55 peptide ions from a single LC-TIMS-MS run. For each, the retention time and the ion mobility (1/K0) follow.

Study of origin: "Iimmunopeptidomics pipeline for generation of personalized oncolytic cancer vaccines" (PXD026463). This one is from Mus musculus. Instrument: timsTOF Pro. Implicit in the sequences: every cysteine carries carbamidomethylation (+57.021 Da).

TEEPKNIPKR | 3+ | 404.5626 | 3.8 min | 0.757
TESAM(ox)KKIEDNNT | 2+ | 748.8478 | 3.9 min | 1.008
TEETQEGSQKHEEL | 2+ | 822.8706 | 9.5 min | 1.076
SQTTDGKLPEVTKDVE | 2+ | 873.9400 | 10.6 min | 1.124
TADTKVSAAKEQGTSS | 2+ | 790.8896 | 3.8 min | 1.058
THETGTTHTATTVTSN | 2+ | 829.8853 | 9.2 min | 1.072
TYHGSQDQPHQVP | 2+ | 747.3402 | 9.6 min | 0.994
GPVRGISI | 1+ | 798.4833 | 10.5 min | 1.095
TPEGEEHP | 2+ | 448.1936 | 3.9 min | 0.812
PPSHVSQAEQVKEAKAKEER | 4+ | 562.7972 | 9.6 min | 0.872
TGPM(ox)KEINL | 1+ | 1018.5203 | 10.7 min | 1.079
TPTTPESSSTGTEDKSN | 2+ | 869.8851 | 9.5 min | 1.102
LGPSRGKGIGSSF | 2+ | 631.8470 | 10.3 min | 0.968
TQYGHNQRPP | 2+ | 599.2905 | 3.7 min | 0.947
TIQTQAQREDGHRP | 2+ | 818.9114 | 9.4 min | 1.121
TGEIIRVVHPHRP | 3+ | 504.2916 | 10.0 min | 0.817
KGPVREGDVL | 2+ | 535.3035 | 10.0 min | 0.874
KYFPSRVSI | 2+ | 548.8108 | 10.7 min | 0.874
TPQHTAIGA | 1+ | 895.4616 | 9.7 min | 1.067
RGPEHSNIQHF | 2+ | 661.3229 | 9.6 min | 0.967
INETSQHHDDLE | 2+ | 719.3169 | 9.6 min | 0.994
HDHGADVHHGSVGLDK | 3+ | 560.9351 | 8.9 min | 0.866
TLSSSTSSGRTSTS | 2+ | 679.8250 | 8.2 min | 0.948
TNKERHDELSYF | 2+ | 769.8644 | 10.6 min | 1.050
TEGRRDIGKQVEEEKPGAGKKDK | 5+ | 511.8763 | 9.3 min | 0.841
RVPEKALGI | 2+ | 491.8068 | 10.4 min | 0.860
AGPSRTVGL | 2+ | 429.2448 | 10.2 min | 0.788
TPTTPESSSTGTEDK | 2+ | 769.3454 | 9.5 min | 1.027
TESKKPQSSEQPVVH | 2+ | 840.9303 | 3.7 min | 1.089
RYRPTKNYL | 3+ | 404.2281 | 9.7 min | 0.792
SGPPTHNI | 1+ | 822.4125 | 9.8 min | 1.080
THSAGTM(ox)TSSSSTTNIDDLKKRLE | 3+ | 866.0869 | 10.5 min | 1.073
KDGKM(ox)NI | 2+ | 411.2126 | 9.0 min | 0.769
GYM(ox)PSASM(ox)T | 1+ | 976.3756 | 9.9 min | 1.057
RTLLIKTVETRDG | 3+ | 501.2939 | 10.2 min | 0.849
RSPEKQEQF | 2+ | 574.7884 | 9.2 min | 0.888
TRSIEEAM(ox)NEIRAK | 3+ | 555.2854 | 10.0 min | 0.872
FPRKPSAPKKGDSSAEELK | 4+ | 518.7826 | 9.6 min | 0.877
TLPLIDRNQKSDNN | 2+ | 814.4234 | 10.5 min | 1.112
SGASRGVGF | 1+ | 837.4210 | 10.2 min | 1.076
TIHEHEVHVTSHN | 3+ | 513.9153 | 3.9 min | 0.809
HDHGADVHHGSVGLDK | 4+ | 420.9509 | 8.8 min | 0.756
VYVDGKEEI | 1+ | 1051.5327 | 10.7 min | 1.077
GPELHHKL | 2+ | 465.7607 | 9.8 min | 0.852
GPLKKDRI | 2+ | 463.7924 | 8.2 min | 0.827
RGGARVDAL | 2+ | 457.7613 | 9.8 min | 0.813
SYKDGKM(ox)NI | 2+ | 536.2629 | 9.0 min | 0.884
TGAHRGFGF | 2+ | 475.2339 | 10.3 min | 0.820
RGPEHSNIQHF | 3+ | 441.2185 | 9.6 min | 0.814
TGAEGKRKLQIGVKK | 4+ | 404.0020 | 9.1 min | 0.791
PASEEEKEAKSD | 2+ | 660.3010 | 9.7 min | 0.965
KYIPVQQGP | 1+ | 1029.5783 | 10.5 min | 1.186
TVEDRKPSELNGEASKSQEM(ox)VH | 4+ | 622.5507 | 9.7 min | 0.911
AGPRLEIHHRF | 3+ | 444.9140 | 10.0 min | 0.778
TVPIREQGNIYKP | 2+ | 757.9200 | 10.3 min | 1.053